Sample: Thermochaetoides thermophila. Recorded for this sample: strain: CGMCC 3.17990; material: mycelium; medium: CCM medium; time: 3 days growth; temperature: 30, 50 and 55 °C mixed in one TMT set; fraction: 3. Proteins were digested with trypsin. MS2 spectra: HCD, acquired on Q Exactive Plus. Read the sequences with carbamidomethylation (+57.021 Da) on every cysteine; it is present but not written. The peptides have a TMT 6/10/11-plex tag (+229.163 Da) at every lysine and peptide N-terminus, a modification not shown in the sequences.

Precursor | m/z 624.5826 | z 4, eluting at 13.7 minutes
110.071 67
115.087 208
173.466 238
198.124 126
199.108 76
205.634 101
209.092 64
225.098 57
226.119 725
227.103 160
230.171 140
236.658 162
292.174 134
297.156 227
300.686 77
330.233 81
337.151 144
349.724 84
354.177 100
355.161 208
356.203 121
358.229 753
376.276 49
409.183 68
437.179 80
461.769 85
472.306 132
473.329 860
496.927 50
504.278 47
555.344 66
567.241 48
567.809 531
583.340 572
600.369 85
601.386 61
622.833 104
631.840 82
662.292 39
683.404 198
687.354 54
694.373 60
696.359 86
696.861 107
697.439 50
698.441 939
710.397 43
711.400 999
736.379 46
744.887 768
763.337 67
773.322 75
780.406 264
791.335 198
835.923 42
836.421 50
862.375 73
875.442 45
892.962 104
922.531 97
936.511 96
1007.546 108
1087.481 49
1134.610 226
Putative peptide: QPQQPQAPEQPDSHPQPK (99%)
Monoisotopic mass: 2494.2970 Da | Mass error: +1.7 ppm | Share of listed intensity explained: 83% | Protein match: Uncharacterized protein (CTHT_0011520, G0S0W9) | Protein positions: 683-700 | Species: Chaetomium thermophilum
Assigned peaks: 110.071 imm(H), 198.124 int. PQ-CO, 199.108 int. PE-CO, 209.092 int. PE-H2O, 225.098 int. SH, 226.119 int. PQ, 227.103 int. PE, 230.171 whole tag, 297.156 int. PQA, 330.233 a1, 337.151 int. PEQ-H2O, 349.724 y4 2+, 354.177 int. PQQ, 355.161 int. PEQ, 358.229 b1, 376.276 y1, 437.179 int. PDSH, 461.769 y6 2+, 473.329 y2, 496.927 y11 3+, 555.344 a3, 567.241 int. PEQPD, 567.809 y8 2+, 583.340 b3, 601.386 y3, 622.833 y9-H2O 2+, 631.840 y9 2+, 662.292 int. PDSHPQ, 683.404 a4, 687.354 y10-H2O 2+, 694.373 b4-NH3, 696.359 y10 2+, 696.861 y10 2+ isotope, 698.441 y4, 711.400 b4, 736.379 y11-NH3 2+, 744.887 y11 2+, 780.406 y12 2+, 835.923 y13-NH3 2+, 836.421 y13-NH3 2+ isotope, 892.962 y14 2+, 922.531 y6, 936.511 b6, 1007.546 b7, 1134.610 y8